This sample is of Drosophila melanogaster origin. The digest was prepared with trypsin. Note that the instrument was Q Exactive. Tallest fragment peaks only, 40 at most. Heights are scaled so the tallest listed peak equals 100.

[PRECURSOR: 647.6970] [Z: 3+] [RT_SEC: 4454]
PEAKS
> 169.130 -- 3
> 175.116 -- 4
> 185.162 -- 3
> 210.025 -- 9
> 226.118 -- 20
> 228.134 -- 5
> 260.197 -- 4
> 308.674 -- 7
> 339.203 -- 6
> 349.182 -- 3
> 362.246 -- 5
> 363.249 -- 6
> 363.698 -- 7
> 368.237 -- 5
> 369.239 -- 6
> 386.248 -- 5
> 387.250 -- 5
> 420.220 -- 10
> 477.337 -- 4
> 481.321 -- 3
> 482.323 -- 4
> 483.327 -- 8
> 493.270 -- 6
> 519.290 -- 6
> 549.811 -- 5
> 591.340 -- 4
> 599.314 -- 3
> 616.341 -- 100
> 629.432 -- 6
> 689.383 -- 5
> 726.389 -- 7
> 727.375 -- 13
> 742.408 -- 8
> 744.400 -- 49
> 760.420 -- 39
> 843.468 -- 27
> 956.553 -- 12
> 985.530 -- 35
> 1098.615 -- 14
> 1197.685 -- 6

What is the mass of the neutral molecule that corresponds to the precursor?
From (m/z − 1.00728) × 3 we get 1940.069 Da.

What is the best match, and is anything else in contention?
KVTTTASAPQLVQPVASSR
ID confidence: very strong
Runners-up: none close

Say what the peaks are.
y6 at 616.341 | y7 at 744.400 | b8 at 760.420 | b10 at 985.530 | y8 at 843.468 | internal PQ at 226.118 | b11 at 1098.615 | y7-NH3 at 727.375 | y9 at 956.553 | y4 at 420.220 | b8-H2O at 742.408 | y6^2+ at 308.674 | y7-H2O^2+ at 363.698 | y7-H2O at 726.389 | y5 at 519.290 | b10^2+ at 493.270 | b12 at 1197.685 | internal PQL at 339.203 | internal VQ at 228.134 | b11^2+ at 549.811 | b7 at 689.383 | y11^2+ at 591.340 | y6-NH3 at 599.314 | y3 at 349.182